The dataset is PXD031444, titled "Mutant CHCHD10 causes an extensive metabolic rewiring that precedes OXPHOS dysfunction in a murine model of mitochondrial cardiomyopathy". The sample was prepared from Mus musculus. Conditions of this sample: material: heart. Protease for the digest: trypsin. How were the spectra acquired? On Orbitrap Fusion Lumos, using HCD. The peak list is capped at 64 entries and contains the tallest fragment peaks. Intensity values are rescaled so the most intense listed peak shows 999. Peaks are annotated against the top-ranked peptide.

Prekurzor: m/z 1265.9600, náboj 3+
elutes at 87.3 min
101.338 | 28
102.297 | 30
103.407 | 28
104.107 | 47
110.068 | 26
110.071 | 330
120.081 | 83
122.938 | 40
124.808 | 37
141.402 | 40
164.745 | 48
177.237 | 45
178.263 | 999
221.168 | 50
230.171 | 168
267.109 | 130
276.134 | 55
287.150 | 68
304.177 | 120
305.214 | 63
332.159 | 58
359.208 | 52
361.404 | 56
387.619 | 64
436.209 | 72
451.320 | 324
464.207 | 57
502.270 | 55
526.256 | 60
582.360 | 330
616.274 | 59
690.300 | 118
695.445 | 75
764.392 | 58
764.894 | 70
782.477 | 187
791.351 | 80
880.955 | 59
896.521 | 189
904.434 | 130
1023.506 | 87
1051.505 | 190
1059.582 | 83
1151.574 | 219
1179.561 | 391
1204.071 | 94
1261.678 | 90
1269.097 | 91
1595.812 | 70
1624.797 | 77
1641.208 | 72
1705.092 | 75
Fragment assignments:
1179.56 b9
110.07 imm H
582.36 y2
451.32 y1
1151.57 a9
1051.51 b8
896.52 y5
782.48 y4
904.43 b7
267.11 internal-HE
304.18 b2
690.30 b5
1261.68 y8
1023.51 a8
120.08 imm F
1059.58 y6
791.35 b6
695.45 y3
436.21 a3
764.89 y10 2+ M+1
287.15 b2-NH3
305.21 cleaved tag
526.26 b8 2+
764.39 y10 2+
332.16 internal-PSF
464.21 b3
276.13 internal-FQ
502.27 internal-PSFIG
Call: FRC[+57.0215]PETLFQPSFIGMESAGIHETTYNSIMK[+304.2071]
Est. probability: 99%
Mods: carbamidomethylation on C3 and a TMTpro tag on K30; Elemental formula: C163[13C]7H260N40[15N]2O50S3; Backbone bonds with an ion: 15 of 29; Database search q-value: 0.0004; Observed mass: 3794.858 Da